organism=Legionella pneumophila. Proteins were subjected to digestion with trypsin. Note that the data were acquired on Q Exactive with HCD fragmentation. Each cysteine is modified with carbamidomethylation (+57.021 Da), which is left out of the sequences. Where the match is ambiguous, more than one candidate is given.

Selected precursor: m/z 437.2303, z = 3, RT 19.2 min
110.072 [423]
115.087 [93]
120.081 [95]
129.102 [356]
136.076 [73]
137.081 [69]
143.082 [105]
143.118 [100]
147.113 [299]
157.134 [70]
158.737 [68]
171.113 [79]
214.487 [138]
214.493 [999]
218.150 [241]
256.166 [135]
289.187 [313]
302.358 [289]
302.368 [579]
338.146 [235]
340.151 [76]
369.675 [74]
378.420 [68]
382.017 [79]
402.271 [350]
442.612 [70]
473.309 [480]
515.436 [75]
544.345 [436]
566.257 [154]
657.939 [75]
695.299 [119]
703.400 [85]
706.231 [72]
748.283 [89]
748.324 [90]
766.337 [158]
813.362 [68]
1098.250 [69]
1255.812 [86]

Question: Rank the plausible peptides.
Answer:
1) AEHLDEAAALAAK (high, 99%)

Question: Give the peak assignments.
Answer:
imm(H) 110.07
int. AA-CO 115.09
y1-H2O 129.10
int. AA 143.08
y1 147.11
y2 218.15
int. AAL 256.17
y3 289.19
b3 338.15
y4 402.27
y5 473.31
y6 544.35
b5 566.26
b6 695.30
b7-H2O 748.32
b7 766.34

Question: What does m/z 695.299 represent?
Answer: The ion b6 gives the peak at m/z 695.299; it corresponds to the first 6 residues (AEHLDE), charge 1+.

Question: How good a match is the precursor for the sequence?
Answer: From the calculated m/z, 437.2297, an error of +1.3 ppm follows.

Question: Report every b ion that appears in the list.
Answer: b3, b5, b6 and b7.

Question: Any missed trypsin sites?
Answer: There are none.